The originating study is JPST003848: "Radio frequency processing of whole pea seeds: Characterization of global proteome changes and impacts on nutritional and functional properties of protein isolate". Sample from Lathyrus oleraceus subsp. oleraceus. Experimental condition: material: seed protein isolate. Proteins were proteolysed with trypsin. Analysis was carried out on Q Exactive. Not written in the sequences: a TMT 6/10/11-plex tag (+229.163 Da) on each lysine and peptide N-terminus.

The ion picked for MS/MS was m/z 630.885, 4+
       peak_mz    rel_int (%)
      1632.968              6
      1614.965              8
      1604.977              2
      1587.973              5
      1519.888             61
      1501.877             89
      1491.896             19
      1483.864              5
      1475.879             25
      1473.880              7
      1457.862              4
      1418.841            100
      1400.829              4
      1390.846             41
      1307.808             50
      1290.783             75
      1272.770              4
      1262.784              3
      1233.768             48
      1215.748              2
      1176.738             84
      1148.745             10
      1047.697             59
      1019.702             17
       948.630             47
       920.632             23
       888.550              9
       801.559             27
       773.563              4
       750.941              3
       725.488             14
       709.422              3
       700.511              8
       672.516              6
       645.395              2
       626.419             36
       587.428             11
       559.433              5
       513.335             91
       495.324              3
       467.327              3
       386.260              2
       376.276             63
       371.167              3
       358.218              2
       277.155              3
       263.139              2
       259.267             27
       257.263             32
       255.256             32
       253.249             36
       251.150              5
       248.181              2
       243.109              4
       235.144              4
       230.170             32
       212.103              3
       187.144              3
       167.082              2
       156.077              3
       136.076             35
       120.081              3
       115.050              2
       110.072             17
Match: KLTFVEGGQTLYVLHK (confidence 99%)
Bonds covered: 15 of 15
Precursor neutral mass: 2519.511 Da
Stretches of unproven order: none
Identified fragments: 376.276 = y1, 513.335 = y2, 626.419 = y3, 725.488 = y4, 888.550 = y5, 587.428 = b1, 700.511 = b2, 801.559 = b3, 948.630 = b4, 1047.697 = b5, 1176.738 = b6, 1233.768 = b7, 1290.783 = b8, 1418.841 = b9, 1519.888 = b10, 1632.968 = b11, 495.324 = y2-H2O, 1215.748 = b7-H2O, 1272.770 = b8-H2O, 1400.829 = b9-H2O, 1501.877 = b10-H2O, 1614.965 = b11-H2O, 559.433 = a1, 672.516 = a2, 773.563 = a3, 920.632 = a4, 1019.702 = a5, 1148.745 = a6, 1262.784 = a8, 1390.846 = a9, 1491.896 = a10, 1604.977 = a11, 115.050 = int GG, 235.144 = int YV-CO, 243.109 = int GGQ, 251.150 = int LH, 263.139 = int YV, 277.155 = int LY, 110.072 = immonium H, 120.081 = immonium F, 136.076 = immonium Y, 230.170 = tag ion